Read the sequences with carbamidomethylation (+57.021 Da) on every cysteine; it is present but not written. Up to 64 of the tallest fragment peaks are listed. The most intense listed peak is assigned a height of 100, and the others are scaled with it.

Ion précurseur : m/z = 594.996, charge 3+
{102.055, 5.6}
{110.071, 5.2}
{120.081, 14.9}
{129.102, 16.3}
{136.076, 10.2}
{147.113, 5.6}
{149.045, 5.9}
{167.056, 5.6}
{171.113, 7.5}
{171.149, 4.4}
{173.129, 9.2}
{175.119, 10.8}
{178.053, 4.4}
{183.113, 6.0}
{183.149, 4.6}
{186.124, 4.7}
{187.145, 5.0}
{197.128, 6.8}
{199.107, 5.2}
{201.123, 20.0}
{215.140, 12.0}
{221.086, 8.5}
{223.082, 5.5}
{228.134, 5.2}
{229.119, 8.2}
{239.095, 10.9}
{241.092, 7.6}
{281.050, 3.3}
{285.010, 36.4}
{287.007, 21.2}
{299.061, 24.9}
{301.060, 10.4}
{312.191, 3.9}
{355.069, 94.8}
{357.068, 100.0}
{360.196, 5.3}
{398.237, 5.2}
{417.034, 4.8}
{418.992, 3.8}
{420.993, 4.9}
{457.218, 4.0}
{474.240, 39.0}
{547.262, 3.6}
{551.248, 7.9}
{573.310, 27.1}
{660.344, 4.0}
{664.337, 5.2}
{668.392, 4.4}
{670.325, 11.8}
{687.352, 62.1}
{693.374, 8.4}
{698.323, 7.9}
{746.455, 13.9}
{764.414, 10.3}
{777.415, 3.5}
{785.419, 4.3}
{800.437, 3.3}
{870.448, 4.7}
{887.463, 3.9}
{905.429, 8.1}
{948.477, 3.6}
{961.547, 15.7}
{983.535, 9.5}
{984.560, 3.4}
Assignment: TPIKLDIDSLNVNNAR (prob. 0.99)
Share of listed intensity explained: 25%
Assignments: 171.113 a2, 175.119 y1, 199.107 b2, 312.191 b3, 360.196 y3, 457.218 y4-NH3, 474.240 y4, 573.310 y5, 668.392 b6, 670.325 y6-NH3, 687.352 y6, 800.437 y7, 870.448 y8-NH3, 887.463 y8, 983.535 b9

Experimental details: The protease used was trypsin. Analysis was carried out on Orbitrap Fusion. Fragment m/z values are singly charged equivalents where a charge could be assigned, and as recorded otherwise.